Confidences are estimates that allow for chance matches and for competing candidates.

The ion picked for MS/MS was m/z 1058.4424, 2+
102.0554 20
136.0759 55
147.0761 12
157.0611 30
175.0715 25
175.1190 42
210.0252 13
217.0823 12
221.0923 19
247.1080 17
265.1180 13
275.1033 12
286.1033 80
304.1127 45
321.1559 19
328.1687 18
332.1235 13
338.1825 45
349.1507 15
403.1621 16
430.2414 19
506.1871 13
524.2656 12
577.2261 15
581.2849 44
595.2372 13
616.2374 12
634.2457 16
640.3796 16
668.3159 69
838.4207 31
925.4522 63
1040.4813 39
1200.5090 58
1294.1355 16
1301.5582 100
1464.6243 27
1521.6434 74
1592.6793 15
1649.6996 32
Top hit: SSEYGAGYTC[Carbamidomethyl]DSGLSGWYR (confidence 99%)
Formula: C91H126N24O33S; Precursor error: +3.0 ppm; Explained intensity: 89%; Bonds covered: 16 of 18; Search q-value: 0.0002; Organism: Felis catus; Precursor neutral mass: 2114.870 Da; Stretches of unproven order: G13-L14
Peaks accounted for:
immonium E 102.06
immonium Y 136.08
a2+ 147.08
b2-H2O+ 157.06
b2+ 175.07
y1+ 175.12
internal-SE 217.08
internal-YG 221.09
internal-YT-H2O 247.11
internal-YT 265.12
b3-H2O+ 286.10
b3+ 304.11
y2-NH3+ 321.16
y2+ 338.18
internal-YGAG 349.15
b5-H2O+ 506.19
y3+ 524.27
b6-H2O+ 577.23
y4+ 581.28
b6+ 595.24
b7-H2O+ 634.25
y5+ 668.32
y7+ 838.42
y8+ 925.45
y9+ 1040.48
y10+ 1200.51
y11+ 1301.56
y12+ 1464.62
y13+ 1521.64
y14+ 1592.68
y15+ 1649.70

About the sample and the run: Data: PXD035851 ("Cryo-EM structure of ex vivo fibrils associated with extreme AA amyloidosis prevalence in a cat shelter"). The material is from Felis catus. The digest was prepared with trypsin. Fragmentation was carried out by HCD, with Q Exactive as the instrument.